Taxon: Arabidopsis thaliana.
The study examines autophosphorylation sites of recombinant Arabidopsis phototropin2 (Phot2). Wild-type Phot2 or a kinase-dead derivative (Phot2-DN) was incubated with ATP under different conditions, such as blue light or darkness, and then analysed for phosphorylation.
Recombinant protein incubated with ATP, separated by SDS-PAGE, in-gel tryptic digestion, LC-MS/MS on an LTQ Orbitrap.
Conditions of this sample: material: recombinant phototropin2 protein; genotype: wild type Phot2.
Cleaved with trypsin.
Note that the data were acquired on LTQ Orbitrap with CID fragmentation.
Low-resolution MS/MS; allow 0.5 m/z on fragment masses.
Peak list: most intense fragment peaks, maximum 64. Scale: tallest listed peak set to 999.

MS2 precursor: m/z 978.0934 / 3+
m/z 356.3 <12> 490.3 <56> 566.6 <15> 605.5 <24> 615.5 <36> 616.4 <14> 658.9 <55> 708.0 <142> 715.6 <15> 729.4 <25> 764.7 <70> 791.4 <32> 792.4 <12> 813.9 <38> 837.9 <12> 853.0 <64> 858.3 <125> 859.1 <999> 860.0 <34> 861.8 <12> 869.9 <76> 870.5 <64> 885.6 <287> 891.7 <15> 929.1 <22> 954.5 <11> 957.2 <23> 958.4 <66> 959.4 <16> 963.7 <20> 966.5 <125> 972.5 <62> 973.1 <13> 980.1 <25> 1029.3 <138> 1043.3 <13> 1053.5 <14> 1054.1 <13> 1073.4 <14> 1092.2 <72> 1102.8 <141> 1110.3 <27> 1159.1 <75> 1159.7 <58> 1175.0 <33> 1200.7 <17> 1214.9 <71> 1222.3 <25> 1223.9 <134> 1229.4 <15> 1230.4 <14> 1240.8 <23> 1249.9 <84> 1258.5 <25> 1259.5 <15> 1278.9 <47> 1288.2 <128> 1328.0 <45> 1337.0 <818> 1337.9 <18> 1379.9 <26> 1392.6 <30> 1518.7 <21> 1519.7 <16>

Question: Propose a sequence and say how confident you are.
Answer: {"MEPEELM[Oxidation]LSTEVIGQRDS[Phospho]WDLSDR": "confident"}

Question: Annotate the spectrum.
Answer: {"y4": 490.3, "y5": 605.5, "y9++": 615.5, "y11-H3PO4++": 658.9, "y11++": 708.0, "b6": 729.4, "y6": 791.4, "y6 isotope": 792.4, "y13++": 813.9, "b7-H2O": 858.3, "y21+++ or y22-H3PO4+++": 859.1, "y22-H2O+++": 885.6, "y15++": 929.1, "y7": 958.4, "y7 isotope": 959.4, "y17-H3PO4++": 980.1, "y17++": 1029.3, "y18++": 1102.8, "y19-H3PO4++": 1110.3, "y19++": 1159.1, "b20++": 1222.3, "y20++": 1223.9, "y21++": 1288.2, "y22++": 1337.0, "b13": 1518.7, "b13 isotope": 1519.7}